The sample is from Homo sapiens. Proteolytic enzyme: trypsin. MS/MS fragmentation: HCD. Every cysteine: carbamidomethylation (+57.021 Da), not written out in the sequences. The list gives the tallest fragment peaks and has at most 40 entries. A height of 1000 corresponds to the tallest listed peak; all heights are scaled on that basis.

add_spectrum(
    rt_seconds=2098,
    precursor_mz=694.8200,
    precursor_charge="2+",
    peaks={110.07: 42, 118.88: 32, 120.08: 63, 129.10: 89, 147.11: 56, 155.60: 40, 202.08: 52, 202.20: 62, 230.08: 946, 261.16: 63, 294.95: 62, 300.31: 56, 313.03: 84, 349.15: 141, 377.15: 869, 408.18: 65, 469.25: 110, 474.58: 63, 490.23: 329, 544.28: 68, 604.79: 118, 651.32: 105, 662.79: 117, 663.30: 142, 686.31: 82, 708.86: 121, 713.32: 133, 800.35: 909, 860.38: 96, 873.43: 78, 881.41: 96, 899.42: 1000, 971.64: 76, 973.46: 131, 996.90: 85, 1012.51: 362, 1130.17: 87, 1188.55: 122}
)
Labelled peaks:
y1 +K: 147.11
y4 +HGQ: 469.25
y6 +ED: 713.32
y7 +S: 800.35
y8 +V: 899.42
y9 +L: 1012.51
b2 +N[Deamidated]N: 230.08
b3 +F: 377.15
b4 +L: 490.23
y1-H2O: 129.10
y8-H2O: 881.41
a2: 202.08
a3: 349.15
parent-NH3++: 686.31
FL internal: 261.16
imm H: 110.07
imm F: 120.08
Proposed sequence: N[Deamidated]NFLVSEDHGQK
Posterior probability: 65%
Alternative assignments: NN[Deamidated]FLVSEDHGQK (prob. 25%)
The doubt is over which residue is modified.